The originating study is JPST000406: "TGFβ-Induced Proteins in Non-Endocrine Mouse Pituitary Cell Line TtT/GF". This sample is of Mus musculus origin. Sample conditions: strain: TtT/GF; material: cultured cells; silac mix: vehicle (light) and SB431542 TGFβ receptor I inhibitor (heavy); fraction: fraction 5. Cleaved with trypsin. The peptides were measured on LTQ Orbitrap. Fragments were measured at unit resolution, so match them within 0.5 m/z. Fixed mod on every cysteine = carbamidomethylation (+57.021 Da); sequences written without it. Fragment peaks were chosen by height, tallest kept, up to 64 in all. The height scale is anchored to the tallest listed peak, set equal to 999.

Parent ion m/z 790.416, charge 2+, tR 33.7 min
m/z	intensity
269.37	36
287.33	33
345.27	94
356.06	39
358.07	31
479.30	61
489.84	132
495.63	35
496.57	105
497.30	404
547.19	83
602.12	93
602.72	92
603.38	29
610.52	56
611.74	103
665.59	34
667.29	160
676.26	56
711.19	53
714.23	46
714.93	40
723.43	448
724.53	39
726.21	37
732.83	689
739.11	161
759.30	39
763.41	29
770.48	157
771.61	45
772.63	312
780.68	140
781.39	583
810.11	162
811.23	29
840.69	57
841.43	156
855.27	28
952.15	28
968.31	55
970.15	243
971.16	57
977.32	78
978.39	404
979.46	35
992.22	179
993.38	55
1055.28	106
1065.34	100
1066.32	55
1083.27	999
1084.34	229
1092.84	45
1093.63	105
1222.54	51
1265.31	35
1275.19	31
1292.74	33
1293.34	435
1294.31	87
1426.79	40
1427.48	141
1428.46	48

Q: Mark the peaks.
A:
358.07 b3
479.30 y4-H2O
489.84 y8++
497.30 y4
547.19 y9++
602.12 b5
602.72 y10-H2O++
611.74 y10++
667.29 y11-H2O++
676.26 y11++
711.19 a6
732.83 y12++
739.11 b6
770.48 y6
771.61 y6 isotope
781.39 prec-H2O++
810.11 b7
811.23 b7 isotope
841.43 y7
952.15 b8-H2O
970.15 b8
971.16 b8 isotope
978.39 y8
979.46 y8 isotope
1055.28 a9
1065.34 b9-H2O
1066.32 b9-H2O isotope
1083.27 b9
1084.34 b9 isotope
1093.63 y9
1222.54 y10
1293.34 b11
1294.31 b11 isotope
1427.48 b12
1428.46 b12 isotope

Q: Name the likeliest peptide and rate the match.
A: DLEEDHACIPIK[Label:13C(6)]K[Label:13C(6)]
Est. probability: 99%
Runners-up: none

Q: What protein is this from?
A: Elongation factor 2 (Eef2, P58252), residues 560 to 572.